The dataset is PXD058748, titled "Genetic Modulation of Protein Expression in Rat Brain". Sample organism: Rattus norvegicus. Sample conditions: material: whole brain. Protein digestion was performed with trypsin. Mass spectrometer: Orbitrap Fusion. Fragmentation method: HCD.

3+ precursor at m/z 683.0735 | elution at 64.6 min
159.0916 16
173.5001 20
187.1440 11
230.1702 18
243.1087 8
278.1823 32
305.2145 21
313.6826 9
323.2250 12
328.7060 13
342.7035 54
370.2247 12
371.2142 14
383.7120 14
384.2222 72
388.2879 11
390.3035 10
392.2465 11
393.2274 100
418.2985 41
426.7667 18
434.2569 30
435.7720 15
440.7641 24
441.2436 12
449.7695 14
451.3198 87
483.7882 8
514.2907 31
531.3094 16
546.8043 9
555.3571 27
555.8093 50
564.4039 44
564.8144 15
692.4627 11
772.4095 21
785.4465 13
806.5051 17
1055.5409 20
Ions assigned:
451.3198  y(1)
564.4039  y(2)
692.4627  y(3)
806.5051  y(4)
418.2985  b(1)
555.3571  b(2)
278.1823  b(2)++
342.7035  b(3)++
785.4465  b(4)
393.2274  b(4)++
449.7695  b(5)++
514.2907  b(6)++
564.8144  b(7)++
384.2222  b(4)-H2O++
440.7641  b(5)-H2O++
555.8093  b(7)-H2O++
390.3035  a(1)
243.1087  internal NQ
305.2145  cleaved tag
Best hit: (+304.21)-IHETIETINQLK(+304.21) (99%)
Formula: C79[13C]14H157N19[15N]4O27
Theoretical neutral mass: 2046.1970 Da
Explained intensity: 68%
Organism: Rattus norvegicus
Neutral mass: 2046.199 Da